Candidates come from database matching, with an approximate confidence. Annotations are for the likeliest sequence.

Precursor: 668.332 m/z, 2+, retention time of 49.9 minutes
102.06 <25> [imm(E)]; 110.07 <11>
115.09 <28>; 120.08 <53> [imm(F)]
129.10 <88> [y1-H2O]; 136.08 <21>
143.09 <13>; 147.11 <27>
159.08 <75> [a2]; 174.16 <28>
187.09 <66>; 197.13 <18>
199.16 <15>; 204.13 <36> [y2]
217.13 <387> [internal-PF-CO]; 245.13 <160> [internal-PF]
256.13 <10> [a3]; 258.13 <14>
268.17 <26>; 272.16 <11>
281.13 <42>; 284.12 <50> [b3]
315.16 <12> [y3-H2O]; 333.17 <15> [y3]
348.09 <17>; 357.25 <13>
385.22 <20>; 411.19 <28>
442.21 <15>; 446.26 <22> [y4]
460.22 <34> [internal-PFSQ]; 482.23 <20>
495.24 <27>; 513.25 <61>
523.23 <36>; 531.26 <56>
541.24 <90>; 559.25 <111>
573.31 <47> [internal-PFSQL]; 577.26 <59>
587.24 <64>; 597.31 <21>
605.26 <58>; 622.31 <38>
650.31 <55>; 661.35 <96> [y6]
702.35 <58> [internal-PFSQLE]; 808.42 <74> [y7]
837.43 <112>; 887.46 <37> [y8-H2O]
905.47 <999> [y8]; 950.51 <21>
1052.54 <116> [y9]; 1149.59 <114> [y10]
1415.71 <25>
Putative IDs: {"GEPFPFSQLEGK": "99%"}
Molecular formula: C62H90N14O19 | Intensity explained: 66% | Backbone bonds with an ion: 8 of 11

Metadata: Protein cleavage by trypsin.